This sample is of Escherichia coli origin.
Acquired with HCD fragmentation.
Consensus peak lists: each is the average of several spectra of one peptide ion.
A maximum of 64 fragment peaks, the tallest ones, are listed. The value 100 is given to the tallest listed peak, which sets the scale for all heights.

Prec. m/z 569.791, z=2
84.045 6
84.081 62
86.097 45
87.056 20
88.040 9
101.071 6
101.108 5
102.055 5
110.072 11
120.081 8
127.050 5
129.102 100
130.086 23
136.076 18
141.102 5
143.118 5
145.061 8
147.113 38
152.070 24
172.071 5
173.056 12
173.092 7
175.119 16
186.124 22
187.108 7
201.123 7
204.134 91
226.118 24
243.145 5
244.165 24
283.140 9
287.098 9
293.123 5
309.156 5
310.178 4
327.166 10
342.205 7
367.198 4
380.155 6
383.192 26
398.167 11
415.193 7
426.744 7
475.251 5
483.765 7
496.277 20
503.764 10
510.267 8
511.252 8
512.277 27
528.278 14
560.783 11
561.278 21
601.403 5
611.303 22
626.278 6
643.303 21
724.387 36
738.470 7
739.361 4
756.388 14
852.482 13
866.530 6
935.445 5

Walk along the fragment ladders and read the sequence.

The precursor ion (m/z 569.791, charge 2+) has a neutral mass of 1137.567 Da.

Reading from the C-terminal end, the y series starts at water plus a proton (19.018):
y1 147.113: +128.095 = K
y2 204.134: +57.021 = G
y3 383.192: +179.058 = Y(+15.99)
y4 496.277: +113.085 = L/I
y5 611.303: +115.026 = D
y6 724.387: +113.084 = L/I
y7 852.482: +128.095 = K
Delta (MH+ - last y): 286.09 = residues left unassigned

The b-ion series, read from the N-terminus, with a start of 1.007 (one proton):
b2 173.056: +172.049 = possibly D + G
b3 287.098: +114.042 = N
b4 415.193: +128.095 = K
b5 528.278: +113.085 = L/I
b6 643.303: +115.025 = D
b7 756.388: +113.085 = L/I
b8 935.445: +179.057 = Y(+15.99)
Gap from the last b ion to MH+ - H2O: 185.12 = possibly G + K

These singly charged ions give only part of the sequence: [172.049 Da]NKLDLY[Oxidation]GK. Mass does not tell L from I, so L stands for either.

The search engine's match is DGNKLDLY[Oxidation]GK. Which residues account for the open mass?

The gap of 172.049 is DG, calculated 172.048.
The peptide's calculated mass is 1137.567 Da.

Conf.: near certain
Annotated peaks: K-NH3 immonium (84.081) | L/I immonium (86.097) | N immonium (87.056) | a1 (88.040) | K immonium (101.108) | y1-H2O (129.102) | y1-NH3 (130.086) | Y immonium (136.076) | a2 (145.061) | y1 (147.113) | internal GN (172.071) | b2 (173.056) | y2-H2O (186.124) | y2-NH3 (187.108) | y2 (204.134) | internal NK (243.145) | b3 (287.098) | internal LDL (342.205) | y3 (383.192) | b4-NH3 (398.167) | b4 (415.193) | y7++ (426.744) | y8-NH3++ (475.251) | y8++ (483.765) | y4 (496.277) | y9-NH3++ (503.764) | b5-H2O (510.267) | b5-NH3 (511.252) | y9++ (512.277) | b5 (528.278) | precursor-H2O++ (560.783) | precursor-NH3++ (561.278) | y5 (611.303) | b6-NH3 (626.278) | b6 (643.303) | y6 (724.387) | b7-NH3 (739.361) | b7 (756.388) | y7 (852.482) | b8 (935.445)